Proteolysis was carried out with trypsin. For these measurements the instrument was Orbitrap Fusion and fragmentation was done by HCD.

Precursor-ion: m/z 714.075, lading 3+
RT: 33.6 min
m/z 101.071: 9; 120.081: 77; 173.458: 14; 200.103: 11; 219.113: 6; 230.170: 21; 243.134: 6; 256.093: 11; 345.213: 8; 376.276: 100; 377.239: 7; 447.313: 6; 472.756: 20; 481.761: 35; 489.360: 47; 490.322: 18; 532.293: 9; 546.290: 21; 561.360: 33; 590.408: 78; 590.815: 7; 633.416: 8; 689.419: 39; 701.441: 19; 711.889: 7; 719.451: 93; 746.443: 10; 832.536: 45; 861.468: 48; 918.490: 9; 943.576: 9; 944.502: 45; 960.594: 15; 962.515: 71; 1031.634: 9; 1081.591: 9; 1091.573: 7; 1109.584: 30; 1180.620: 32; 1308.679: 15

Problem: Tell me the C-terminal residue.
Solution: It is lysine (K).

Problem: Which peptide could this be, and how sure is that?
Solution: [TMT6plex]-FLAQGDTFAQLETLK[TMT6plex]
P(correct): 99%
Runners-up: nothing close

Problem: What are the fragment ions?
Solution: 376.28: y1; 489.36: y2; 590.41: y3; 719.45: y4; 832.54: y5; 960.59: y6; 1031.63: y7; 377.24: b1; 490.32: b2; 561.36: b3; 689.42: b4; 746.44: b5; 861.47: b6; 962.52: b7; 1109.58: b8; 1180.62: b9; 1308.68: b10; 701.44: y4-H2O; 944.50: b7-H2O; 1091.57: b8-H2O; 1081.59: a8; 200.10: internal AQ; 219.11: internal FA; 243.13: internal LE; 101.07: immonium Q; 120.08: immonium F; 230.17: tag ion

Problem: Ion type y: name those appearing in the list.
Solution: y1, y2, y3, y4, y5, y6 and y7.

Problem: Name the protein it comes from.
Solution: Outer dynein arm-docking complex subunit 3 (ODAD3, A5D8V7), residues 378 to 392.

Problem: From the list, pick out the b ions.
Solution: b1, b2, b3, b4, b5, b6, b7, b8, b9 and b10.

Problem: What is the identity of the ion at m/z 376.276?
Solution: The peak at m/z 376.276 comes from y1, that is, the last residue (K), charge 1+.